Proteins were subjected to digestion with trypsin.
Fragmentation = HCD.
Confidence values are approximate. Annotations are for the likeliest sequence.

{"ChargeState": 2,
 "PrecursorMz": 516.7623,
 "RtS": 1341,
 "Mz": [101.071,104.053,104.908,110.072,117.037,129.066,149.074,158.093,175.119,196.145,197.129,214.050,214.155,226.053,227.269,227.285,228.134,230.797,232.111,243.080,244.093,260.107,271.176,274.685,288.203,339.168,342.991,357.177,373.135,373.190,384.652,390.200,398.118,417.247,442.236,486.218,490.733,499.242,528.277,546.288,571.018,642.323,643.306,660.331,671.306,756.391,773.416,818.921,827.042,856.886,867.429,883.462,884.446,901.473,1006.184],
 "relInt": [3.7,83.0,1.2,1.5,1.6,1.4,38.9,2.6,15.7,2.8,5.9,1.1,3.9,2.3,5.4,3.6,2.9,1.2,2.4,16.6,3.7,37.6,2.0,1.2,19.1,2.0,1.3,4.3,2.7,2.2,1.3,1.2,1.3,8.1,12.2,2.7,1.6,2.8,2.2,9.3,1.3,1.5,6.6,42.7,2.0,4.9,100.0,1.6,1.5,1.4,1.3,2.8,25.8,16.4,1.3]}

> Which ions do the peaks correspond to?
{"175.12": "y_1 +R", "288.20": "y_2 +L", "417.25": "y_3 +E", "546.29": "y_4 +E", "660.33": "y_5 +N", "773.42": "y_6 +L", "901.47": "y_7 +Q", "260.11": "b_2 +MQ", "373.19": "b_3 +L", "158.09": "y_1-NH3", "271.18": "y_2-NH3", "528.28": "y_4-H2O", "642.32": "y_5-H2O", "643.31": "y_5-NH3", "756.39": "y_6-NH3", "883.46": "y_7-H2O", "884.45": "y_7-NH3", "442.24": "y_7-H2O^2+", "243.08": "b_2-NH3", "232.11": "a_2", "228.13": "internal LN", "244.09": "internal NE", "339.17": "internal LNE-H2O", "357.18": "internal LNE", "373.14": "internal NEE", "486.22": "internal LNEE", "101.07": "Q immonium", "104.05": "M immonium"}

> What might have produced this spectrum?
MQLNEELR
Estimated confidence: near certain

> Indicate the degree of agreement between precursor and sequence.
Against the calculated m/z of 516.7608, the error is +3.0 ppm.